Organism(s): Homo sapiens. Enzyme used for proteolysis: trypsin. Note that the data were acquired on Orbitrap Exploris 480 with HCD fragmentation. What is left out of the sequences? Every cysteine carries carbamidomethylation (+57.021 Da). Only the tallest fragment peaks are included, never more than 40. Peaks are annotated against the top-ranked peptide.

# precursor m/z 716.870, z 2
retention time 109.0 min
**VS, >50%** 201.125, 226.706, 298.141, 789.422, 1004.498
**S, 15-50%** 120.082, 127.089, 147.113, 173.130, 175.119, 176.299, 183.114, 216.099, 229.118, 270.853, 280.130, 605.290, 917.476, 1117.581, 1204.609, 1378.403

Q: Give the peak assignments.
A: {"175.119": "y(1) +R", "605.290": "y(5)", "789.422": "y(7) +AL", "917.476": "y(8) +Q", "1004.498": "y(9) +S", "1117.581": "y(10) +L", "1204.609": "y(11) +S", "229.118": "b(2) +EV", "298.141": "b(3)-H2O", "201.125": "a(2)", "216.099": "internal SQ"}

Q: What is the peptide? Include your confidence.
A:
#1 EVSLSQALEDVSR (prob. 99%)